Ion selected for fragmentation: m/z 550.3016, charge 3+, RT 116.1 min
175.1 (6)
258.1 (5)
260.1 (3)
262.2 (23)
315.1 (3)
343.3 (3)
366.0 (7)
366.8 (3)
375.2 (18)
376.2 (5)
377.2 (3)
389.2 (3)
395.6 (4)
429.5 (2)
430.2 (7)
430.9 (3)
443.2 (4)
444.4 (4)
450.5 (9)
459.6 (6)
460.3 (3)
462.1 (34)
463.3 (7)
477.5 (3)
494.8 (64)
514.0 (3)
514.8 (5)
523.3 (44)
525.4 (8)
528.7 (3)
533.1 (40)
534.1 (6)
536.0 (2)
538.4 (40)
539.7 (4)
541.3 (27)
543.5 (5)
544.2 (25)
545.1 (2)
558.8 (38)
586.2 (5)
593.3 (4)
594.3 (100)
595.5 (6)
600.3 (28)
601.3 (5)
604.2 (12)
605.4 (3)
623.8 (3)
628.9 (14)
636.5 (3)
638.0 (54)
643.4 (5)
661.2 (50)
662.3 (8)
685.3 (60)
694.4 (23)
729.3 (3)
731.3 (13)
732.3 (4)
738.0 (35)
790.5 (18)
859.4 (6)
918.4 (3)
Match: [TMT6plex]-ISAVMQEGAASLSR (confidence 0.99)
Mods: a TMT 6/10/11-plex tag on the N-terminus
Elemental formula: C66[13C]4H122N19[15N]O23S
Share of listed intensity explained: 81%
Bond coverage: 12 of 13
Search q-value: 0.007
Observed mass: 1647.883 Da
Stretches of unproven order: A3-V4
Fragment assignments:
* 594.3 = b_10++
* 494.8 = b_7++
* 685.3 = b_12-H2O++
* 638.0 = b_11++
* 661.2 = y_7
* 523.3 = b_8++
* 533.1 = y_5
* 558.8 = b_9++
* 738.0 = b_13++
* 462.1 = y_4
* 600.3 = b_4
* 544.2 = precursor-H2O+++
* 262.2 = y_2
* 694.4 = b_12++
* 375.2 = y_3
* 628.9 = b_11-H2O++
* 731.3 = b_5
* 604.2 = y_6
* 450.5 = y_9-H2O++
* 662.3 = y_7 M+1
* 525.4 = y_10++
* 430.2 = b_2
* 463.3 = y_4 M+1
* 859.4 = b_6
* 534.1 = y_5 M+1
* 175.1 = y_1
* 586.2 = y_6-H2O
* 376.2 = y_3 M+1
* 601.3 = b_4 M+1
* 395.6 = y_8++
* 732.3 = b_5 M+1
* 605.4 = y_6 M+1
* 315.1 = a_1
* 918.4 = y_9
* 343.3 = b_1

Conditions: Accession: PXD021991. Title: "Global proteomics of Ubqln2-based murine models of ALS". The study covers Homo sapiens and Mus musculus. Urea lysis, reduction/alkylation, methanol-chloroform precipitation, LysC/trypsin digestion, TMT10-plex labelling, basic-pH reversed-phase fractionation (12 fractions), nanoLC C18 with SPS-MS3 on an Orbitrap Fusion. Conditions of this sample: material: hippocampus; tmt channels: Ubqln2 knockout and wild type littermates mixed; method: TMT10-plex SPS-MS3, Orbitrap Fusion; fraction: 12. The enzyme used for digestion was trypsin. Method used for fragmentation: CID. Low-resolution MS/MS; allow 0.5 m/z on fragment masses.